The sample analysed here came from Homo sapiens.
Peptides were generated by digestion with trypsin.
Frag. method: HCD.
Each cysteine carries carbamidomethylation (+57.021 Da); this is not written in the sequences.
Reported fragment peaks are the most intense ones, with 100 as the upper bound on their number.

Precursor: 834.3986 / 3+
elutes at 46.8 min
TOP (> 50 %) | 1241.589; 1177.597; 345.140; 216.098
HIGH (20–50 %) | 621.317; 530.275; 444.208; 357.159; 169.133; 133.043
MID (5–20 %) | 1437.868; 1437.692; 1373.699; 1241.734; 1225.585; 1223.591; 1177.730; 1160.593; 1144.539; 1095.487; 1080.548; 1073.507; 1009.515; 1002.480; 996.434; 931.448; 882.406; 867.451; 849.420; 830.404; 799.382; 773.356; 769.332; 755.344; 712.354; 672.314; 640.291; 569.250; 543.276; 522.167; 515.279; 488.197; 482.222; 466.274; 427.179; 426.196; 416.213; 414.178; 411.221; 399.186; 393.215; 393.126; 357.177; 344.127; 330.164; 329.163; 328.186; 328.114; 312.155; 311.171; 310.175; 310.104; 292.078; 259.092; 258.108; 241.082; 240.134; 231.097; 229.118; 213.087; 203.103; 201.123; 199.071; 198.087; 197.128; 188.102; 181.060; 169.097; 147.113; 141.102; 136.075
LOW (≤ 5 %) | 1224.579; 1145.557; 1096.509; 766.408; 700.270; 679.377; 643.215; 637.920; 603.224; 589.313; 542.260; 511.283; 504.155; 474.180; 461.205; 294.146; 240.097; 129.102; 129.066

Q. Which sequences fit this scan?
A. SQEVVETMCPVPAAATSNVHM[Oxidation]VK
Conf.: 99%
Lower-ranked matches: -

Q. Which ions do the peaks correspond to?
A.
mz,ion
129.102,y1-H2O
133.043,C(cam) immonium
147.113,y1
188.102,a2
198.087,b2-H2O
199.071,b2-NH3
216.098,b2
240.134,int PAA
310.175,int EVV-H2O
311.171,int PAAA
312.155,int VET-H2O
328.114,b3-NH3
328.186,int EVV
330.164,int VET
345.140,b3
357.159,int CPV
357.177,int QEV
393.126,int TMC
393.215,y3
416.213,a4
426.196,b4-H2O
427.179,b4-NH3
444.208,b4
461.205,int VETM
466.274,y4-CH4SO
488.197,int MCPV
515.279,a5
522.167,int ETMC
530.275,y4
543.276,b5
621.317,y12²⁺
672.314,b6
755.344,b7-H2O
773.356,b7
799.382,y15²⁺
830.404,y7

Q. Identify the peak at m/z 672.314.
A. m/z 672.314 represents b6, namely the first 6 residues (SQEVVE), charge 1+.

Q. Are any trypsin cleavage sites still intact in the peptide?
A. It has none.